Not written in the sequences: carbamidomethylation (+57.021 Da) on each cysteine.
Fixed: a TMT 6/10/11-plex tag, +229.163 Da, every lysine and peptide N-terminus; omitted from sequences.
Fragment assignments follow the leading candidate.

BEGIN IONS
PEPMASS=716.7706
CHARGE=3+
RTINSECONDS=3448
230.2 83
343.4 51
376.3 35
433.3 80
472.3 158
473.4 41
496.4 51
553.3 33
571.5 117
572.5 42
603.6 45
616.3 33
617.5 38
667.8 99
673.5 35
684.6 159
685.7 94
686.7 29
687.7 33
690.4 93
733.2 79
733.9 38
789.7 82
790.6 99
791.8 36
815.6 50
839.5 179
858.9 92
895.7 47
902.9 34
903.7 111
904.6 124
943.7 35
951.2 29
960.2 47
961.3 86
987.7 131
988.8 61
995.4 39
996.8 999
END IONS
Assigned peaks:
376.3  y1
433.3  y2
790.6  y3
903.7  y4
603.6  y7++
667.8  y8++
733.2  y9++
789.7  y10++
839.5  y11++
343.4  b1
472.3  b2
571.5  b3
684.6  b4
815.6  b5
943.7  b6
858.9  b11++
473.4  b2 iso1
572.5  b3 iso1
685.7  b4 iso1
Candidate: LEVIMQTNSLKGK
Chance of being right: 0.99
Alternative assignments: none
Modified residues: only the fixed ones
Formula: C87[13C]12H173N20[15N]3O26S
Theoretical neutral mass: 2147.2956 Da
Matched intensity: 44%
Backbone bonds with an ion: 10 of 12
Neutral mass: 2147.290 Da
Residues whose order the peaks leave open: T7-S9

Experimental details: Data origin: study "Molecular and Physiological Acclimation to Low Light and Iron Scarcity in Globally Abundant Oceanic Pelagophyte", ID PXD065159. Derived from Pelagomonas calceolata. Recorded for this sample: strain: CCMP1756; material: cells; medium: Aquil synthetic seawater; mixed conditions: iron replete, deplete and resupply at high and low light, day and night, plus pooled reference; fraction: 4. Digestion was done with trypsin. Precursors were fragmented using CID; instrument: LTQ Orbitrap Velos. The fragment scans are low resolution (about ±0.5 m/z).